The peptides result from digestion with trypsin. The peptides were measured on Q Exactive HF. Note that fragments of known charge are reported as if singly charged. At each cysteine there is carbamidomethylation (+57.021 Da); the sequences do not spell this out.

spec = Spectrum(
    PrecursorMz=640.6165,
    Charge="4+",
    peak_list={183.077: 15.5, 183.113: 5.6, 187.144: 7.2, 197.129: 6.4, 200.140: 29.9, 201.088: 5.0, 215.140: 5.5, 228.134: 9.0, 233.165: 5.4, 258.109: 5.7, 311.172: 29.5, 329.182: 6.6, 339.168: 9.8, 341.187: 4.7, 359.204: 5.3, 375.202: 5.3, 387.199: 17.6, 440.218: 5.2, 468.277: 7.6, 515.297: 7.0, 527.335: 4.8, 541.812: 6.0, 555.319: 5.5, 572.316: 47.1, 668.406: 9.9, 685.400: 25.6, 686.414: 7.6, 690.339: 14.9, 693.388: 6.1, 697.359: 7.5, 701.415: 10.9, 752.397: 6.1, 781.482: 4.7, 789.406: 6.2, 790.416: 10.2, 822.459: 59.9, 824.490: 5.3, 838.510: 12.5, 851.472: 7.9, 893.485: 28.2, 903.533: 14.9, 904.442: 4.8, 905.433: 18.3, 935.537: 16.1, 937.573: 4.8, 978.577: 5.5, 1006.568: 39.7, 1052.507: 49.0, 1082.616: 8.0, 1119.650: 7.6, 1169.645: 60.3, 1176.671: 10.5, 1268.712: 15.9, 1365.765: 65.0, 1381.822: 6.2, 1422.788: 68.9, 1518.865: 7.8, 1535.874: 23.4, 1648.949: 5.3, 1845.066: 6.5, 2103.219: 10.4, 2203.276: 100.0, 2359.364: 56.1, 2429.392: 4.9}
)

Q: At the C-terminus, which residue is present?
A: R, arginine.

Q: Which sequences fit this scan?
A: EAGVTTRPVLLGPVSFLHLGKPDR
Conf.: 0.99

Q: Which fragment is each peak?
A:
mz,ion
183.08,b2-18
197.13,int(PV)
201.09,b2
228.13,int(AGV)
258.11,b3
329.18,int(AGVT)
339.17,b4-18
359.20,int(TTR)
387.20,y3
440.22,b5-18
468.28,y8^2+
515.30,y4
541.81,y9^2+
572.32,y5
685.40,y6
697.36,b7-18
701.42,y19^3+
822.46,y7
893.49,b9-18
935.54,y8
1006.57,b10-18
1082.62,y9
1119.65,b11-18
1169.65,y10
1176.67,b12-18
1268.71,y11
1365.77,y12
1422.79,y13
1535.87,y14
1648.95,y15
1845.07,y17
2203.28,y20
2359.36,y22